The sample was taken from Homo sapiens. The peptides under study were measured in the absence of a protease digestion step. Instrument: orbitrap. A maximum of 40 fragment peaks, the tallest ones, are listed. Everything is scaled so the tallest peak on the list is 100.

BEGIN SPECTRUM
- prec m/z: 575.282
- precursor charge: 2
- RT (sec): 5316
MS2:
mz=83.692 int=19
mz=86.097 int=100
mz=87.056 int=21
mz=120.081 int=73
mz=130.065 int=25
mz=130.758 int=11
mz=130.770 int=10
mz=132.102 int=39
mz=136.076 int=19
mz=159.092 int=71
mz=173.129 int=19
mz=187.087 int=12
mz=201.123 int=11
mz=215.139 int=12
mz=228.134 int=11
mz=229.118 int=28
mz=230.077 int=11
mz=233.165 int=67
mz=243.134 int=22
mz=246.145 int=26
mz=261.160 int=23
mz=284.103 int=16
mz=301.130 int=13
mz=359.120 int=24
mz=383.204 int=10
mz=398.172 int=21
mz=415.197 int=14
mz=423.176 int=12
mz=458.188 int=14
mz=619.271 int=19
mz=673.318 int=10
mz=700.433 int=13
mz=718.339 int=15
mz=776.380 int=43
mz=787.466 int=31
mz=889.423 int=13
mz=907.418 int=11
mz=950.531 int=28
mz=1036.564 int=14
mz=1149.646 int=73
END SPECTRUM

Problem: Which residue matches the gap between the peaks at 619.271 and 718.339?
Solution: Gap 99.068: valine (V), residue mass 99.068.

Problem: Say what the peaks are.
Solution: 86.10 [imm L/I]; 87.06 [imm N]; 120.08 [imm F]; 132.10 [y1]; 159.09 [imm W]; 228.13 [y2-H2O]; 229.12 [y2-NH3]; 230.08 [internal ND]; 233.17 [a2]; 246.15 [y2]; 261.16 [b2]; 301.13 [internal WN]; 359.12 [internal NDE]; 415.20 [y3-NH3]; 458.19 [internal NDEV]; 619.27 [b5]; 718.34 [b6]

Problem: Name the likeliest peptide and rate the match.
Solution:
1. FLNDEVWNL (confidence 0.99)

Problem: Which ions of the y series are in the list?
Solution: y1 and y2.

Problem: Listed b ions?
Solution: b2, b5 and b6.

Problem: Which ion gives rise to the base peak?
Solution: The ion imm L/I gives the peak at m/z 86.097; it corresponds to the immonium ion of leucine or isoleucine.